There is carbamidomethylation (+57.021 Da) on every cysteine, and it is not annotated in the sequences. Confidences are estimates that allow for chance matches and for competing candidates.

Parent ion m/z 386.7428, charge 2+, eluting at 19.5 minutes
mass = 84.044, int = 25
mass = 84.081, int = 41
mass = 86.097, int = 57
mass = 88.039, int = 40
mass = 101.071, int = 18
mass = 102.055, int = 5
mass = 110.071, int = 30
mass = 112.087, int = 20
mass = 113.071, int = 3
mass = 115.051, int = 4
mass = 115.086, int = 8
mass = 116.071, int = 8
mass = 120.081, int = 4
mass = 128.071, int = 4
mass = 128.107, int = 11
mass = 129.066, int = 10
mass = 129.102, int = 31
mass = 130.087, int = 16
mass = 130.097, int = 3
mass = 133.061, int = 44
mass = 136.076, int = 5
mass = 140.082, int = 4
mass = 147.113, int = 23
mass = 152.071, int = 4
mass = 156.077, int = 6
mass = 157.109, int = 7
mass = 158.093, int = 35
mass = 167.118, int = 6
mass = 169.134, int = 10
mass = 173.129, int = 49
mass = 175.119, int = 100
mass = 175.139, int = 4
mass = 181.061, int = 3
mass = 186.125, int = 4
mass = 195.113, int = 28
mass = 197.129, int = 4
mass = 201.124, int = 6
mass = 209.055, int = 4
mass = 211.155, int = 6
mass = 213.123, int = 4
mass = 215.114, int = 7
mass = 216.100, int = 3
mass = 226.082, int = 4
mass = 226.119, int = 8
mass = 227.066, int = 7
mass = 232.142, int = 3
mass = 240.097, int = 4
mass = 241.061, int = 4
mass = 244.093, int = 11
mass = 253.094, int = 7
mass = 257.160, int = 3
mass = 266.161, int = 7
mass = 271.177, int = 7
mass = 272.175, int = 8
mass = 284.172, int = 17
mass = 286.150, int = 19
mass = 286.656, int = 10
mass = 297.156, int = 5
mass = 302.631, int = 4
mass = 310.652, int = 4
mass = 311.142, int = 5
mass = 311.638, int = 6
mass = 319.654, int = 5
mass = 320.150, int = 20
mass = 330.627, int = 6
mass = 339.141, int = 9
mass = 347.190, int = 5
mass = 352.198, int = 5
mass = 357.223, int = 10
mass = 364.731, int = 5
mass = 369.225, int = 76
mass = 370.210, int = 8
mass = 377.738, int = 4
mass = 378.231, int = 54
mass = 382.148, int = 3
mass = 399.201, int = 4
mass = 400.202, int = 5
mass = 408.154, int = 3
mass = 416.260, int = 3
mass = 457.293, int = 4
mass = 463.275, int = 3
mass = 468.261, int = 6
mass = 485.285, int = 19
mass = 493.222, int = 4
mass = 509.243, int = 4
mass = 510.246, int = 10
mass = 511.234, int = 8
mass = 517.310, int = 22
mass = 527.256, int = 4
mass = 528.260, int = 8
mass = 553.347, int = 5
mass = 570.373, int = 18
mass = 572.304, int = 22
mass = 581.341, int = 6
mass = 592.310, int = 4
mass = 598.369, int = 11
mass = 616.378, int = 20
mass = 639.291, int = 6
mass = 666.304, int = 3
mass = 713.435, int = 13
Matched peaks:
175.119,y1 +R
416.260,y4 +AGL
616.378,y6 +LS
357.223,b3 +RLS
485.285,b5 +AG
598.369,b6 +L
157.109,y1-H2O
158.093,y1-NH3
271.177,y2-NH3
468.261,b5-NH3
581.341,b6-NH3
570.373,a6
377.738,precursor-H2O++
378.231,precursor-NH3++
216.100,int SAG
86.097,imm L/I
112.087,imm R-NH3
Top hit: RLSAGLR
Conf.: likely, 75%
Neutral mass: 771.471 Da

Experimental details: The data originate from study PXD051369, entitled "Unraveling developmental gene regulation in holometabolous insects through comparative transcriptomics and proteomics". Sample origin: Bombyx mori. The sample: material: whole animal; time: egg, freshly laid (white); stage: egg. The sample was digested using trypsin. Fragmentation by HCD; spectra measured on Orbitrap Exploris 480.